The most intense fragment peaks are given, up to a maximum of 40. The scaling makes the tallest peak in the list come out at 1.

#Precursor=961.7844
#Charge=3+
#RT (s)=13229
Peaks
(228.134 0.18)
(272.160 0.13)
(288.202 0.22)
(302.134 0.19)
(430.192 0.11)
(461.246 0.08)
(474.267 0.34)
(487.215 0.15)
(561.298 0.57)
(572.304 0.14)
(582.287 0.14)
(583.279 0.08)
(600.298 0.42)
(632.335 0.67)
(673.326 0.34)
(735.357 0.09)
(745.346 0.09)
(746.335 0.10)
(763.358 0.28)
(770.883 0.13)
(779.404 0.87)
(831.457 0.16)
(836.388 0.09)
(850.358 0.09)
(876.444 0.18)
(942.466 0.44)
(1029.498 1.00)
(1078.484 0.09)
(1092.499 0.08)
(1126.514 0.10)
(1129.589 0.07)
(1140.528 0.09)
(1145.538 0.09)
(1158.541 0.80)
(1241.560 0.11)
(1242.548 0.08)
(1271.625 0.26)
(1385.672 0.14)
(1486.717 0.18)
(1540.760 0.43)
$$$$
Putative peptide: SDVQGLYLDTASM[+15.9949]TNLESYFASGELR (prob. 0.99)
Modifications: oxidation on M13; Elemental formula: C124H191N31O46S; Error: +1.2 ppm; Explained intensity: 78%; Bond coverage: 17 of 25; Precursor neutral mass: 2882.331 Da; Order not shown by the fragments: S1-V3, D9-M13, G23-E24, L25-R26
Peak annotations: 228.134 int VQ, 288.202 y2, 302.134 b3, 430.192 b4, 474.267 y4, 487.215 b5, 561.298 y5, 572.304 a6, 582.287 b6-H2O, 600.298 b6, 632.335 y6, 745.346 b7-H2O, 746.335 b7-NH3, 763.358 b7, 779.404 y7, 876.444 b8, 942.466 y8, 1029.498 y9, 1140.528 y10-H2O, 1145.538 b11-H2O, 1158.541 y10, 1271.625 y11, 1385.672 y12, 1486.717 y13

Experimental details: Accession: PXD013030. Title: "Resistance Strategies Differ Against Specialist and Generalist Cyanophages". Sample conditions: organism: Synechococcus; treatment: cyanophage infection. Enzymatic digestion was performed using trypsin. Acquisition details: instrument Q Exactive, fragmentation HCD.